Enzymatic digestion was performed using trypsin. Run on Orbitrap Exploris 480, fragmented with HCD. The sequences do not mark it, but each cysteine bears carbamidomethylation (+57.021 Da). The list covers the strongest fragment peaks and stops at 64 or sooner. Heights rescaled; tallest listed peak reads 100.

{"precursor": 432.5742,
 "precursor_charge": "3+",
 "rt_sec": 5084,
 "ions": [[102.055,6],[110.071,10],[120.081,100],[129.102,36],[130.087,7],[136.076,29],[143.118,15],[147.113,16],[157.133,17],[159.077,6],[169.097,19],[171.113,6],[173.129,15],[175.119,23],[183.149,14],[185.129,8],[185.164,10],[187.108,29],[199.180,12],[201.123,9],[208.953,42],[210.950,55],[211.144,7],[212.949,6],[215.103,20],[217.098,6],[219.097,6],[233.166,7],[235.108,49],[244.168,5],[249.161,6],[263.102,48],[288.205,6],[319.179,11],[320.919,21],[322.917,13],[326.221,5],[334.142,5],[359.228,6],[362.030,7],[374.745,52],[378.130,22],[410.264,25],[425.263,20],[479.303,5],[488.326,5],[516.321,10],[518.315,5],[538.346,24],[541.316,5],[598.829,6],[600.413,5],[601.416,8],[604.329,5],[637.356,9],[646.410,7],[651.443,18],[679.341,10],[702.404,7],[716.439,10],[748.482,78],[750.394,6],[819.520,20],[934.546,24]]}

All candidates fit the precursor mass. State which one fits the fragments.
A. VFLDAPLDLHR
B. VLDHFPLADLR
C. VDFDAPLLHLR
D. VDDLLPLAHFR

C (VDFDAPLLHLR). Looking at matched b and y ions, we get 3 for A, 3 for B, 13 for C and 4 for D.

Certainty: secure
Peak identities: y1 at 175.12, y2 at 288.21, y3 at 425.26, y4 at 538.35, y5++ at 326.22, y6 at 748.48, y6++ at 374.75, y7 at 819.52, y7++ at 410.26, y8 at 934.55, y9++ at 541.32, y10++ at 598.83, b2 at 215.10, a2 at 187.11, int AP at 169.10, int PL-CO at 183.15, int PL at 211.14, int DF-CO at 235.11, int DF at 263.10, int FDA at 334.14, int DFD at 378.13, H immonium at 110.07, F immonium at 120.08